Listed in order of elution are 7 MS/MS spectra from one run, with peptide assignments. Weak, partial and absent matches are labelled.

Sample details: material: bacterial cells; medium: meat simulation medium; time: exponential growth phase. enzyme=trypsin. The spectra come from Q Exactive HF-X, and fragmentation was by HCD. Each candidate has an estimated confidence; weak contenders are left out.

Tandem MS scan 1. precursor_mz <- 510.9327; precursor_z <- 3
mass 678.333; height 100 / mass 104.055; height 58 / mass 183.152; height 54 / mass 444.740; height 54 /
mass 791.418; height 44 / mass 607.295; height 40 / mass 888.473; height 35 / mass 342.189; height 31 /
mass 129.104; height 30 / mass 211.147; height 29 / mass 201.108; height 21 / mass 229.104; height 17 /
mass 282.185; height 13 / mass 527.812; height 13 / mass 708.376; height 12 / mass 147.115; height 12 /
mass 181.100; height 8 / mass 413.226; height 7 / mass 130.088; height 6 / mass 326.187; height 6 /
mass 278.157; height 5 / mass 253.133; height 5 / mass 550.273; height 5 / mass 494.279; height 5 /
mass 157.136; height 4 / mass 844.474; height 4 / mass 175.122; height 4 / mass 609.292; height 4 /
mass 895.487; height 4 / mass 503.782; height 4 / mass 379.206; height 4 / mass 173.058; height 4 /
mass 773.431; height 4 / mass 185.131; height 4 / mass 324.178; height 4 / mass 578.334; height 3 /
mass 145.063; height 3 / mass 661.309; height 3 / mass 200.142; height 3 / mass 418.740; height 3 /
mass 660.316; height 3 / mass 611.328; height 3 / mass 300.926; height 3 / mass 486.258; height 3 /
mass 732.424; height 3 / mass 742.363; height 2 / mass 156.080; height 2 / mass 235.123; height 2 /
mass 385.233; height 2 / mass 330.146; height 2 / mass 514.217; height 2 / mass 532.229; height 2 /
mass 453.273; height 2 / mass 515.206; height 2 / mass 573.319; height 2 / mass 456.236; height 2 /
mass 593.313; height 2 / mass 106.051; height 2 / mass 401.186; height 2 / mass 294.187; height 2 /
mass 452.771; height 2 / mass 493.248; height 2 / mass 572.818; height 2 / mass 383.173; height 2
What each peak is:
y1 147.115
y6 773.431
y7 844.474
y9++ 527.812
y10++ 578.334
b2 173.058
y1-H2O 129.104
y1-NH3 130.088
y3-NH3++ 200.142
a2 145.063
Candidate sequences:
#1 N[Deamidated]GSDTPLANENIRK picked at isotope +1 - 55%

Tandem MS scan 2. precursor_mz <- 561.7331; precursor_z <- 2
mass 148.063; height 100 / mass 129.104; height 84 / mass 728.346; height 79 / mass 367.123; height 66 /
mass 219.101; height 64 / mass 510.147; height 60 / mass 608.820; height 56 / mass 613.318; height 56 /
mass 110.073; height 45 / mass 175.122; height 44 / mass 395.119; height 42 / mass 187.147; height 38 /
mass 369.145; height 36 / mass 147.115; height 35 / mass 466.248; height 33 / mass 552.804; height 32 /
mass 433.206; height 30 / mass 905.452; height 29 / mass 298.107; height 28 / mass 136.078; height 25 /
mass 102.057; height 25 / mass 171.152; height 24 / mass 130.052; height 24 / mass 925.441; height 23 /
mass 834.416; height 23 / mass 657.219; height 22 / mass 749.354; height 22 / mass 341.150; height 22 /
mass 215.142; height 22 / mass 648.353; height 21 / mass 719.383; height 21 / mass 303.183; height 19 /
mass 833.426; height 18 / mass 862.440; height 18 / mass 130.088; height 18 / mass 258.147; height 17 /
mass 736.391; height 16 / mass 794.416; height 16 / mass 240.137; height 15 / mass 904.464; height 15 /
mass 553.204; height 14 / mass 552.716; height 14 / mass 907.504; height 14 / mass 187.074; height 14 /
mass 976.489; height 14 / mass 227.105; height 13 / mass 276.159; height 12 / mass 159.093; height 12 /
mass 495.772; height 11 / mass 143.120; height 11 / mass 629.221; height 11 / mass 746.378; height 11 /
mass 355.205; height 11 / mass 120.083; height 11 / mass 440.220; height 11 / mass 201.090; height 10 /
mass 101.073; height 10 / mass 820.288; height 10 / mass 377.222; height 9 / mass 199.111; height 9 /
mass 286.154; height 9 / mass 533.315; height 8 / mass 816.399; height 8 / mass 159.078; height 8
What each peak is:
y1 175.122
y2 303.183
y3 466.248
y4 613.318
y5 728.346
y6++ 433.206
b4 395.119
b5 510.147
b6 657.219
b7 820.288
y2-NH3 286.154
a4 367.123
a6 629.221
Q immonium 101.073
H immonium 110.073
F immonium 120.083
Y immonium 136.078
Candidate sequences:
#1 C[Pyro-carbamidomethyl]GGHDFYQR - 70%

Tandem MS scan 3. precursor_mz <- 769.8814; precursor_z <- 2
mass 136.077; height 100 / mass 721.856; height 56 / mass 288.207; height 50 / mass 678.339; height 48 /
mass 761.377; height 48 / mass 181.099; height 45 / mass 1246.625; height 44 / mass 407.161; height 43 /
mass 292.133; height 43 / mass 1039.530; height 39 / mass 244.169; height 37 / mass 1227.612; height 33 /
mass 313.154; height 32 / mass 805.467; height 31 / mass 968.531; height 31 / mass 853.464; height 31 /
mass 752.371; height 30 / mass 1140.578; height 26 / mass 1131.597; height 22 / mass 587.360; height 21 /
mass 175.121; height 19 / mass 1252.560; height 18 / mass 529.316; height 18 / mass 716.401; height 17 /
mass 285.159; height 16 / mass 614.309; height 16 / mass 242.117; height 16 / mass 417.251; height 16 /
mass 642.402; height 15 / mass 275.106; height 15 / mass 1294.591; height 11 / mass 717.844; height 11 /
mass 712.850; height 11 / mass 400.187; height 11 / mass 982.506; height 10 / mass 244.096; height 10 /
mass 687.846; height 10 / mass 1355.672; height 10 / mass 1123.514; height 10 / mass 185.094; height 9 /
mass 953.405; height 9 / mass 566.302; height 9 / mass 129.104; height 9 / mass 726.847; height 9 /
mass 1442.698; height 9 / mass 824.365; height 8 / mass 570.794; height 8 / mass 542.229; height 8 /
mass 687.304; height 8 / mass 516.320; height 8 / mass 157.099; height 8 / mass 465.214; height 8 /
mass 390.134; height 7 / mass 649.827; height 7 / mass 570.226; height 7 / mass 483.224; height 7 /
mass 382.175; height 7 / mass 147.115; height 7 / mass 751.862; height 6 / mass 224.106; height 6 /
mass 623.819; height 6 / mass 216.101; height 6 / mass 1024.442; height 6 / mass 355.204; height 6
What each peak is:
y1 147.115
y2 244.169
y4 529.316
y5 642.402
y6 805.467
y7 968.531
y8 1131.597
y8++ 566.302
y9 1246.625
y9++ 623.819
y10++ 687.846
b2 292.133
b3 407.161
b4 570.226
b9 1294.591
y1-H2O 129.104
y3-H2O 355.204
b2-NH3 275.106
b3-NH3 390.134
a4 542.229
Y immonium 136.077
Candidate sequences:
#1 YQDYYYIREPK picked at isotope +1 - 99%

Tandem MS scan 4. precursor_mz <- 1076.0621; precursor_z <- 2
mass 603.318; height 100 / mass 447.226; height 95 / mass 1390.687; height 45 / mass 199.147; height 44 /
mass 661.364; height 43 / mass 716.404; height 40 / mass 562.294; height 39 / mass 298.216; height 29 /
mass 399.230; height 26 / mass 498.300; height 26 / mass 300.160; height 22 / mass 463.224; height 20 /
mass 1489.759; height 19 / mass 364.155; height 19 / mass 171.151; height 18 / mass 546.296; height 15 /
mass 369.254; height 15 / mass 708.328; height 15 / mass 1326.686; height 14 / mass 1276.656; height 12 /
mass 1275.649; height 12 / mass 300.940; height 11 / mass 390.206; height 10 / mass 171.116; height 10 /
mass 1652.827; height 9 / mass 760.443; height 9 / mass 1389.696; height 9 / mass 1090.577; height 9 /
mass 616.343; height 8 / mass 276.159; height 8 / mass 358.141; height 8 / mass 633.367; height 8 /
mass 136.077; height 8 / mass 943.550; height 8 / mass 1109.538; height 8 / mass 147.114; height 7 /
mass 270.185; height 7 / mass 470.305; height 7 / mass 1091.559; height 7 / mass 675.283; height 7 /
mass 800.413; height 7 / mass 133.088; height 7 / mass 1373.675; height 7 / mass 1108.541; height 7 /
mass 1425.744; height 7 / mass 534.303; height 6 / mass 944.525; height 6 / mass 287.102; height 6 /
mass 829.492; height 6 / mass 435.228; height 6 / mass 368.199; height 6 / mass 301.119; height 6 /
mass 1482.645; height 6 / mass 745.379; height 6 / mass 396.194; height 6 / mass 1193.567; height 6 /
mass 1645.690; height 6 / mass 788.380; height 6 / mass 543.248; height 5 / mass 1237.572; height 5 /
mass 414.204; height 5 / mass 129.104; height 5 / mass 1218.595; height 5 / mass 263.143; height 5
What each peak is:
y1 147.114
y2 276.159
y3 390.206
y4 447.226
y5 546.296
y6 603.318
y7 716.404
y8 829.492
y10 1090.577
y12 1275.649
y13 1390.687
y14 1489.759
y14++ 745.379
y15 1652.827
b2 199.147
b3 298.216
b4 369.254
b5 498.300
b6 661.364
b7 760.443
y1-H2O 129.104
y13-CH4SO 1326.686
y14-CH4SO 1425.744
a2 171.151
a5 470.305
a6 633.367
int VA 171.116
int YV 263.143
int VVA 270.185
int VAE 300.160
int N[Deamidated]GQ 301.119
int AEY 364.155
int VVAE 399.230
int VAEY 463.224
Y immonium 136.077
y12 13C 1276.656
Candidate sequences:
#1 VVVAEYVN[Deamidated]GQM[Oxidation]NIIGVGNEK picked at isotope +1 - 60%
#2 VVVAEYVNGQM[Oxidation]N[Deamidated]IIGVGNEK picked at isotope +1 - 25%

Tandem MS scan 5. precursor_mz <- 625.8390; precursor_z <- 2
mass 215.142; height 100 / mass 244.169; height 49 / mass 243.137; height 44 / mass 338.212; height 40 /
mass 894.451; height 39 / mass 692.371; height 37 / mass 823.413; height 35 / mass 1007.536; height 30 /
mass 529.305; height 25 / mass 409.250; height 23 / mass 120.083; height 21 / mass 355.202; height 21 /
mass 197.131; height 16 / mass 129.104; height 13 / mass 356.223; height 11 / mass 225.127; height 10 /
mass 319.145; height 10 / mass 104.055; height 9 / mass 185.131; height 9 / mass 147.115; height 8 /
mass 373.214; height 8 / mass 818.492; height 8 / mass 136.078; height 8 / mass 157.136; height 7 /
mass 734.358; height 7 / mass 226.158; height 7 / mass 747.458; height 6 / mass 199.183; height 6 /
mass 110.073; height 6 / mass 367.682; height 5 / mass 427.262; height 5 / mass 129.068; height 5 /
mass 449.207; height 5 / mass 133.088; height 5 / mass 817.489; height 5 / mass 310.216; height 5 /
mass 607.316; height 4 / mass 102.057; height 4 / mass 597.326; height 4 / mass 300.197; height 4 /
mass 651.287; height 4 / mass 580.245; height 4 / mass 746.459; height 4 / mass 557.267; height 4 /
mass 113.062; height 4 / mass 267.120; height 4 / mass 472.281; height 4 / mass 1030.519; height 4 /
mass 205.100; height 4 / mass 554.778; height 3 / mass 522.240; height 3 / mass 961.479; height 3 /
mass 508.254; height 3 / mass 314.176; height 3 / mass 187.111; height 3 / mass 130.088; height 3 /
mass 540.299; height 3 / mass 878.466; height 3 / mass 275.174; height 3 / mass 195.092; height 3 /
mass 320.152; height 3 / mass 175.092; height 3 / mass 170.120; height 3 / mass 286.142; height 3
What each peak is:
y1 147.115
y2 244.169
y3 373.214
y4 472.281
y5 529.305
y6 692.371
y7 823.413
y8 894.451
y9 1007.536
b2 243.137
b3 356.223
b4 427.262
y1-H2O 129.104
y1-NH3 130.088
y2-H2O 226.158
y3-H2O 355.202
b2-H2O 225.127
b3-H2O 338.212
b4-H2O 409.250
a1 102.057
a2 215.142
int LA-CO 157.136
int LA 185.131
int GVE 286.142
int YGVE 449.207
M immonium 104.055
Y immonium 136.078
Candidate sequences:
#1 EILAMYGVEPK picked at isotope +1 - 99%

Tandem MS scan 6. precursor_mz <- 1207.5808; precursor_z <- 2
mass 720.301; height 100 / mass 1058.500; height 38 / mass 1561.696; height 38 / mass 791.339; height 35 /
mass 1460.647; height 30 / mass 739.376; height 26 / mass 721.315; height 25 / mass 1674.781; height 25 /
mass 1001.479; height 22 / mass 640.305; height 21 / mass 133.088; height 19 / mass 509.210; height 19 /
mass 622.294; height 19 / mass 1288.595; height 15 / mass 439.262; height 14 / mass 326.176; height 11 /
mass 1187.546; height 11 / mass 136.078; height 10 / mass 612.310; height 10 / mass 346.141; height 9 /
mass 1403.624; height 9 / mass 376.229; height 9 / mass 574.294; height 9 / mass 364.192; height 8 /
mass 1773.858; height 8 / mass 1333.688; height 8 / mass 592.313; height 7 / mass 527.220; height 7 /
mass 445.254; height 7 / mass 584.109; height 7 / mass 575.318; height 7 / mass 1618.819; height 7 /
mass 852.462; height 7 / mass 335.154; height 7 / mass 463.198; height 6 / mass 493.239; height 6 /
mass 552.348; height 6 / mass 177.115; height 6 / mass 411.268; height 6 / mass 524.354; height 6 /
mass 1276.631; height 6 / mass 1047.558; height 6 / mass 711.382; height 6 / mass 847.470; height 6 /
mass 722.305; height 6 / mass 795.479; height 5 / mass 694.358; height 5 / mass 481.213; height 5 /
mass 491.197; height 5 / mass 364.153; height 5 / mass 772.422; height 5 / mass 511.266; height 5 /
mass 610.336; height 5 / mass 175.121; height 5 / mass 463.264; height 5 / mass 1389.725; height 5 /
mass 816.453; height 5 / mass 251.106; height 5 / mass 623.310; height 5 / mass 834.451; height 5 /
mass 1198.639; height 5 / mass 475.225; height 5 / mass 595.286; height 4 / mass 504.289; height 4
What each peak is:
y1 175.121
y2 335.154
y6 720.301
y7 791.339
y9 1001.479
y10 1058.500
y11 1187.546
y12 1288.595
y13 1403.624
y14 1460.647
y15 1561.696
y16 1674.781
y17 1773.858
b3 364.153
b4 527.220
b5 640.305
b6 739.376
b7 852.462
b3-H2O 346.141
b4-H2O 509.210
b5-H2O 622.294
b7-H2O 834.451
a5 612.310
a6 711.382
int SY 251.106
int SYL 364.192
int YLV 376.229
int SYLV 463.264
int FSYL 511.266
Y immonium 136.078
Candidate sequences:
#1 EFSYLVITGDTEGPIAPC[Carbamidomethyl]GAC[Carbamidomethyl]R picked at isotope +1 - 99%

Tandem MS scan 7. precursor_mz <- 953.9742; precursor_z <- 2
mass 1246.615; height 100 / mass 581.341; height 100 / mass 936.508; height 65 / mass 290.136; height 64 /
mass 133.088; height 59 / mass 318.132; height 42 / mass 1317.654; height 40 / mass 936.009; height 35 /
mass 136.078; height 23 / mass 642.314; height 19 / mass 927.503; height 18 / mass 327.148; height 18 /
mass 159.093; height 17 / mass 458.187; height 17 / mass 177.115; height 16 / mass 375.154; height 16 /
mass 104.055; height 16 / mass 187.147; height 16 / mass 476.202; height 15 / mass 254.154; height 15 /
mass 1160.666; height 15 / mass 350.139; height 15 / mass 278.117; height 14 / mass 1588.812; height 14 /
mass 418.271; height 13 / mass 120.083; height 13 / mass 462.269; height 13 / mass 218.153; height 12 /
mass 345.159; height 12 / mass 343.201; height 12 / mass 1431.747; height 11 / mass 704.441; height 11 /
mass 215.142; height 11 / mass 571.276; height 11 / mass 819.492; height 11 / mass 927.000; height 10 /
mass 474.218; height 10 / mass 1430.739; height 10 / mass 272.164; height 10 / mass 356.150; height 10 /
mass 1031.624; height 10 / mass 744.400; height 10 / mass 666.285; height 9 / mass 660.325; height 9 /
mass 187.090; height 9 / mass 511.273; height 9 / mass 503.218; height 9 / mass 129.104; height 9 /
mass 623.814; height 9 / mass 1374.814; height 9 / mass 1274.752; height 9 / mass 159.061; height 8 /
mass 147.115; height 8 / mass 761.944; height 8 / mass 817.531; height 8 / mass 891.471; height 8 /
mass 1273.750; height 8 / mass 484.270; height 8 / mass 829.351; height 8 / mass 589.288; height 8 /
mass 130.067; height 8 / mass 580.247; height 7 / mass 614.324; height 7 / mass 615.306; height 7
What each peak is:
y1 147.115
y2 218.153
y4 418.271
y5 581.341
y6 744.400
y7 891.471
y10 1246.615
y10++ 623.814
y11 1317.654
y12 1430.739
y14 1588.812
b2 318.132
b3 375.154
b4 476.202
b5 589.288
b6 660.325
y1-H2O 129.104
b4-H2O 458.187
b5-H2O 571.276
b6-H2O 642.314
a2 290.136
int TL-CO 187.147
int TL 215.142
int GTL-H2O 254.154
int GTL 272.164
int WGT-H2O 327.148
int GTLA 343.201
int WGT 345.159
int PEE 356.150
int PEEF 503.218
int PEEFY 666.285
int PEEFYY 829.351
M immonium 104.055
F immonium 120.083
Y immonium 136.078
W immonium 159.093
y12 13C 1431.747
Candidate sequences:
#1 MWGTLAPEEFYYSIAK picked at isotope +1 - 99%